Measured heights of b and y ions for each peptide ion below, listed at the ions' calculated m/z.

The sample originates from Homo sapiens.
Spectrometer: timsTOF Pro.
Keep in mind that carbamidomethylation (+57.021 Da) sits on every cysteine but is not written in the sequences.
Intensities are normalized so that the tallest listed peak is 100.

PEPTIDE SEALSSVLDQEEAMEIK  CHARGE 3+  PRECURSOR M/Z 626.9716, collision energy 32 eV
288.119, 100 b3
389.239, 59 y3
849.402, 55 y7
520.280, 54 y4
546.747, 45 y9(2+)
488.235, 43 b5
1092.488, 35 y9
603.290, 31 y10(2+)
1205.572, 30 y10
720.360, 27 y6
591.317, 15 y5

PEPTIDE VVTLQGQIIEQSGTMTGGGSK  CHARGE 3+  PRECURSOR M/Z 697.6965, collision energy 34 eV
882.399, 100 y10
839.499, 94 b8
795.367, 93 y9
506.257, 90 y6
1139.500, 87 y12
738.345, 79 y8
637.297, 63 y7
726.414, 55 b7
348.188, 48 y4
146.087, 13 y3(2+)
147.113, 13 y1

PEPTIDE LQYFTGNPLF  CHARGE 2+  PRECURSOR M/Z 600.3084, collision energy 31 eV
824.394, 100 b7
376.223, 88 y3
653.329, 61 b5
242.150, 56 b2
552.282, 50 b4
279.170, 42 y2

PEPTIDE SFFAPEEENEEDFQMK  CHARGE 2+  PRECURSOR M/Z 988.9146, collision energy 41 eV
406.212, 100 y3
235.108, 98 b2
1040.435, 92 y8
797.350, 72 y6
1169.478, 68 y9
808.351, 66 b7
553.280, 65 y4
679.309, 60 b6
668.307, 59 y5
382.176, 41 b3
550.266, 35 b5
453.213, 23 b4

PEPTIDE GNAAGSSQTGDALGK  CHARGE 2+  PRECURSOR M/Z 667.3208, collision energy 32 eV
243.109, 100 b3
1020.496, 74 y11
661.352, 69 y7
1091.533, 66 y12
876.442, 61 y9
503.282, 49 y5
371.167, 48 b5
458.199, 42 b6
317.218, 39 y3
673.290, 38 b8
1162.570, 36 y13
314.146, 34 b4
388.255, 34 y4
789.410, 32 y8
560.304, 31 y6
963.474, 30 y10
774.338, 26 b9
545.231, 25 b7
1130.507, 23 b13